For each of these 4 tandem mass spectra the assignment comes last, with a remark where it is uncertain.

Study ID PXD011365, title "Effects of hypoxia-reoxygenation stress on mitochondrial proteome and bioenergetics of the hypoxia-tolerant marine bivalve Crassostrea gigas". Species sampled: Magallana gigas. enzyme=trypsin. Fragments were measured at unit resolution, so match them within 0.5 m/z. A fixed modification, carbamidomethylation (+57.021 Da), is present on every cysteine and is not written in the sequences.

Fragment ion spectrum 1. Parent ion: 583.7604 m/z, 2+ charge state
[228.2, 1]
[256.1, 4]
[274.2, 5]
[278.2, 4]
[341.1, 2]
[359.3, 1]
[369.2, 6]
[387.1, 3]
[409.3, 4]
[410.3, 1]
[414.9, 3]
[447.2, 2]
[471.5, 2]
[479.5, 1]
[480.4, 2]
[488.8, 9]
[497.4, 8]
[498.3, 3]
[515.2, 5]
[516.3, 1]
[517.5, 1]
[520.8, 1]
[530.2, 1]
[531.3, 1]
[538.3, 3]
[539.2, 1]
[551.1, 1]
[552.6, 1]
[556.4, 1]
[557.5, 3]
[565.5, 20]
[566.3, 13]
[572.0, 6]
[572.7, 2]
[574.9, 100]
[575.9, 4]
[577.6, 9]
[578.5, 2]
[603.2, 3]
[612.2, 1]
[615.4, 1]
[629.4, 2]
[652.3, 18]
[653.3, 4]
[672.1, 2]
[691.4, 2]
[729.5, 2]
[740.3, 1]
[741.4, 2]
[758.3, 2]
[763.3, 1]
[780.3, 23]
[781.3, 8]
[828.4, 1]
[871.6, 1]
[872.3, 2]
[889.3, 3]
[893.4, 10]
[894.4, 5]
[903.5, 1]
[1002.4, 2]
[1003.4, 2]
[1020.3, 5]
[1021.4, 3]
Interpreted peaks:
y(2): 278.2
y(3): 409.3
y(4): 538.3
y(5): 652.3
y(6): 780.3
y(7): 893.4
y(7) 2+: 447.2
b(3): 274.2
b(4): 387.1
b(5): 515.2
b(8): 889.3
b(9): 1020.3
y(8)-H2O 2+: 488.8
b(3)-H2O: 256.1
b(4)-H2O: 369.2
b(9)-NH3: 1003.4
b(5)-H2O or y(8) 2+: 497.4
precursor-H2O 2+: 574.9
y(3) isotope: 410.3
b(5) isotope: 516.3
y(4) isotope: 539.2
y(5) isotope: 653.3
y(6) isotope: 781.3
y(7) isotope: 894.4
b(9) isotope: 1021.4
Interpretation: DGTLQNEMMK
Estimated probability: 99%
Calculated mass: 1165.5107 Da
Error: -3.9 ppm
Matched intensity: 68%
From protein: Alpha-actinin, sarcomeric (CGI_10003110, K1RH58)
Species: Magallana gigas

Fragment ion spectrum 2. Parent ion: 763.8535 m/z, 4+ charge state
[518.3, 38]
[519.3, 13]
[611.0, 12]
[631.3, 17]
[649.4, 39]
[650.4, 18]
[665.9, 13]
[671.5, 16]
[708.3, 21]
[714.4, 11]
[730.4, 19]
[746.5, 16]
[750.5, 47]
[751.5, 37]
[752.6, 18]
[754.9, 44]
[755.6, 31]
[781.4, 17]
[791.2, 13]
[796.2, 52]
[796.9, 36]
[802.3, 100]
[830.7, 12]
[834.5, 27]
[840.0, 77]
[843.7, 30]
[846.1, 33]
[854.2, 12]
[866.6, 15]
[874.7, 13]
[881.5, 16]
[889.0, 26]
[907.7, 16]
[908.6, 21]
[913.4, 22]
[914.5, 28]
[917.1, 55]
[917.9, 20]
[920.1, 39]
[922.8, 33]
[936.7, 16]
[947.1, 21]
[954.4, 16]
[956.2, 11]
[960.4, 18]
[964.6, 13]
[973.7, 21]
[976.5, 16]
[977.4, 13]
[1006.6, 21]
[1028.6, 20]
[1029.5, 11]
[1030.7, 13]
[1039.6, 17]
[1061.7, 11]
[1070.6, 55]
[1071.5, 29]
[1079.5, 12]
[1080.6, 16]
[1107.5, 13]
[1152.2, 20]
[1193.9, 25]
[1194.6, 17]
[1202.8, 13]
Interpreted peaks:
y(4): 518.3
y(5): 649.4
y(6): 750.5
y(7): 913.4
y(13) 2+: 843.7
y(14) 2+: 917.1
y(15) 2+: 973.7
b(8): 976.5
b(9): 1107.5
b(14) 2+: 874.7
b(15) 2+: 956.2
b(16) 2+: 1006.6
b(17) 2+: 1070.6
b(18) 2+: 1152.2
b(5)-NH3 or y(5)-H2O: 631.3
y(4) isotope: 519.3
y(5) isotope: 650.4
Interpretation: YNQEIQEAMIFENHYTQYTMETLR
Estimated probability: 99%
Calculated mass: 3051.3743 Da
Error: +3.5 ppm
Matched intensity: 29%
From protein: Alpha-actinin, sarcomeric (CGI_10003110, K1RH58)
Species: Magallana gigas

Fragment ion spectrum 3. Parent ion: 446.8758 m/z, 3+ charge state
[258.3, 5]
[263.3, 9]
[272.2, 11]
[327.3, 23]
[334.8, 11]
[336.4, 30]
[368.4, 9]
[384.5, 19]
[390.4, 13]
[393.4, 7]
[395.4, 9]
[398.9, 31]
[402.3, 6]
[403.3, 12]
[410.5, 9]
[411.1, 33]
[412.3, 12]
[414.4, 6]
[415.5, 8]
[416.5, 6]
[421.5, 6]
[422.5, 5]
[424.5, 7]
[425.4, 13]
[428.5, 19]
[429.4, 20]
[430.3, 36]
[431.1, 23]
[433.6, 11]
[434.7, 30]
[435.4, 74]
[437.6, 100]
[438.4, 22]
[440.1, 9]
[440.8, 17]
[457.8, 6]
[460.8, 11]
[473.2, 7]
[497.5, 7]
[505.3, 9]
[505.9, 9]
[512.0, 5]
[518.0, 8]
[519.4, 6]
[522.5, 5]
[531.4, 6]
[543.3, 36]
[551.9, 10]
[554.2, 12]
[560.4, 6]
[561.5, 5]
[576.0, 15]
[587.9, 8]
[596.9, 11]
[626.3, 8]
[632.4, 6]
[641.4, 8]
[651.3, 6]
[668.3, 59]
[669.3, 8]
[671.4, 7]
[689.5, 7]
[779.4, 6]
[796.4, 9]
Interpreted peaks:
y(4): 554.2
y(5): 668.3
y(5) 2+: 334.8
y(6): 796.4
y(6) 2+: 398.9
y(8) 2+: 505.9
b(4): 430.3
b(5): 543.3
b(6): 671.4
b(6) 2+: 336.4
b(7) 2+: 393.4
b(8) 2+: 457.8
b(9) 2+: 531.4
b(10) 2+: 596.9
y(5)-NH3: 651.3
y(6)-NH3: 779.4
b(5)-H2O 2+: 263.3
b(6)-H2O 2+: 327.3
a(4): 402.3
b(2) or b(5) 2+: 272.2
y(5) isotope: 669.3
Interpretation: RDGTLQNEM[+15.9949]MK
Estimated probability: 70%
Could also be: RDGTLQNEMM[+15.9949]K (prob. 25%)
The fragments leave the site open.
From protein: Alpha-actinin, sarcomeric (CGI_10003110, K1RH58)
Species: Magallana gigas

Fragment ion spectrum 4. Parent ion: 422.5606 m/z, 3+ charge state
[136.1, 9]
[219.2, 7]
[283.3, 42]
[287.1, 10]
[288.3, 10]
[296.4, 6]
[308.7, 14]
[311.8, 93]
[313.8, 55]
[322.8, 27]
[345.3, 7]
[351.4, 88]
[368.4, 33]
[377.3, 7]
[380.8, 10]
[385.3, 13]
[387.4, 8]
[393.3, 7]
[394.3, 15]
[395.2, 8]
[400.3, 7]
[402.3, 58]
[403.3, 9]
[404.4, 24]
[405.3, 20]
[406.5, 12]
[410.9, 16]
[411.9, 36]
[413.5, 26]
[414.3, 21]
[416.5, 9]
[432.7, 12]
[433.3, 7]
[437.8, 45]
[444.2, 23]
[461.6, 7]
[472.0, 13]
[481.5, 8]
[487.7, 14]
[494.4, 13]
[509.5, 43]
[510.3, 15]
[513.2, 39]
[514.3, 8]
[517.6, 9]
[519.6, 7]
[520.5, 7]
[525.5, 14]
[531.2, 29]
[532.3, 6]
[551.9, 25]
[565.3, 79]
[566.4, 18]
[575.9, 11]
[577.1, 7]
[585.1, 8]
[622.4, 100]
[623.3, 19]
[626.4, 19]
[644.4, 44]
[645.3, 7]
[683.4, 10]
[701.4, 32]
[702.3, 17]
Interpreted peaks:
y(3): 402.3
y(4): 565.3
y(4) 2+: 283.3
y(5): 622.4
y(5) 2+: 311.8
y(6) 2+: 368.4
y(7) 2+: 411.9
y(8) 2+: 461.6
b(3): 345.3
b(4): 444.2
b(5): 531.2
b(6): 644.4
b(6) 2+: 322.8
b(7): 701.4
b(7) 2+: 351.4
b(8) 2+: 432.7
b(6)-H2O: 626.4
b(6)-H2O 2+: 313.8
b(7)-H2O: 683.4
immonium Y: 136.1
y(3) isotope: 403.3
b(5) isotope: 532.3
y(4) isotope: 566.4
y(5) isotope: 623.3
b(6) isotope: 645.3
b(7) isotope: 702.3
Interpretation: ACLVSLGYNIR
Estimated probability: 99%
Calculated mass: 1264.6598 Da
Error: +0.1 ppm
Matched intensity: 62%
From protein: Alpha-actinin, sarcomeric (CGI_10003110, K1RH58)
Species: Magallana gigas